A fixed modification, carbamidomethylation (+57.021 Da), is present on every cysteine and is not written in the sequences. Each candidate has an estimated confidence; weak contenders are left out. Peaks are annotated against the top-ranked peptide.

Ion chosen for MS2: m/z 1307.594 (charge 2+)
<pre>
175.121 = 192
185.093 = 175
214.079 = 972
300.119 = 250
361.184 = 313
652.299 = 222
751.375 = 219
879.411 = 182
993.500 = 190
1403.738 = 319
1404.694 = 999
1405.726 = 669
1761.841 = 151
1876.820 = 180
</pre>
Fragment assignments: 175.121 [y1+], 361.184 [y3+], 652.299 [y5+], 751.375 [y6+], 993.500 [y8+], 1761.841 [y15+], 300.119 [b3-H2O+], 185.093 [internal PS]
Candidates:
1. SETFTTADDNQPSVQIQ(deam)VYQGER 0.85
Modified residues: deamidation on Q17; Calculated mass: 2613.1831 Da; Matched intensity: 34%; Cleavages seen: 6 of 22; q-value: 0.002; Organism: Mycobacterium tuberculosis; Order taken from the database: S1-D8, D9-Q15, I16-Q17, Y19-Q20, G21-E22

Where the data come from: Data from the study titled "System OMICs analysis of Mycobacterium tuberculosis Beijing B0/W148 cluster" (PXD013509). The sample material stems from Mycobacterium tuberculosis. Protease used: trypsin. The data come from Q Exactive.